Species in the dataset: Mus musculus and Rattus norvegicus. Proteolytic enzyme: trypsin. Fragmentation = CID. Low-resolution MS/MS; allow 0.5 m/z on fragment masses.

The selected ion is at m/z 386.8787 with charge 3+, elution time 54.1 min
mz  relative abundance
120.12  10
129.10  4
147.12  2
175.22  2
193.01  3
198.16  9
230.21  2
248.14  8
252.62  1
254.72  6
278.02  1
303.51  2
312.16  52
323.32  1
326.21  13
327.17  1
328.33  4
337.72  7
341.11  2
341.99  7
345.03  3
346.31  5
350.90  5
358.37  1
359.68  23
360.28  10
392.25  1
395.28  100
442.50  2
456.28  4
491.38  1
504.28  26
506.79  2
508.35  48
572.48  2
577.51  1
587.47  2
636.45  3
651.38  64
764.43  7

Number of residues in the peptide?
Length: 9 residues.

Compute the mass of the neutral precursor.
Neutral mass: 1157.614 Da; formula: (m/z − 1.00728) × 3.

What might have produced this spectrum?
KLM[Oxidation]DFLFTK [0.99]

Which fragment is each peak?
imm. F at 120.12, y1-H2O at 129.10, y1 at 147.12, y3++ at 198.16, y2 at 248.14, y4++ at 254.72, b5++ at 326.21, y5++ at 328.33, y3 at 395.28, b7++ at 456.28, b4 at 504.28, y4 at 508.35, b5 at 651.38, b6 at 764.43

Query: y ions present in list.
y1, y2, y3, y4 and y5.

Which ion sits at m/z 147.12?
What appears at m/z 147.12 is y1, namely the last residue (K), charge 1+.

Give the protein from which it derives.
Sodium-driven chloride bicarbonate exchanger (Slc4a10, Q5DTL9, Mus musculus), residues 1021 to 1029; the same sequence is also encoded elsewhere (other genes: 1).